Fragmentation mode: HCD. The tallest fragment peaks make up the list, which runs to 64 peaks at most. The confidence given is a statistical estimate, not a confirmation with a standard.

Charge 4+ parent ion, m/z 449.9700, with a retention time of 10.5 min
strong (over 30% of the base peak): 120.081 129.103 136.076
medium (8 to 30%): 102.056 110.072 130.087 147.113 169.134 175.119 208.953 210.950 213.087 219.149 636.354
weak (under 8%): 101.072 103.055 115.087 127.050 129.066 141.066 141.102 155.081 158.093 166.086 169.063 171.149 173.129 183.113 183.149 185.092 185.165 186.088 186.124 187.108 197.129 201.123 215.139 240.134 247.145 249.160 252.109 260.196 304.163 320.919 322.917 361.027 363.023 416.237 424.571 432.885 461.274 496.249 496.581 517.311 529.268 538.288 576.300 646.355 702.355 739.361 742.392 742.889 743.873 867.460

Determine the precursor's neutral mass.
Computed: 1795.851 Da. Method: (m/z − 1.00728) × 4.

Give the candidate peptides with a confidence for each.
  FVM(+15.99)GVNHEKYDNSLK: very strong

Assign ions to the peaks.
147.113: y1+
260.196: y2+
461.274: y4+
576.300: y5+
739.361: y6+
867.460: y7+
702.355: y12++
247.145: b2+
129.103: y1-H2O+
130.087: y1-NH3+
219.149: a2+
173.129: internal-SL-CO
183.113: internal-SL-H2O
201.123: internal-SL
252.109: internal-NH
102.056: immonium E
110.072: immonium H
120.081: immonium F
136.076: immonium Y

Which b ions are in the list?
b2.

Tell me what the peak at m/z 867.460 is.
That's y7+ at m/z 867.460, in other words the last 7 residues (KYDNSLK), charge 1+.

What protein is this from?
Glyceraldehyde-3-phosphate dehydrogenase (GAPDH, P04406), residues 131 to 145.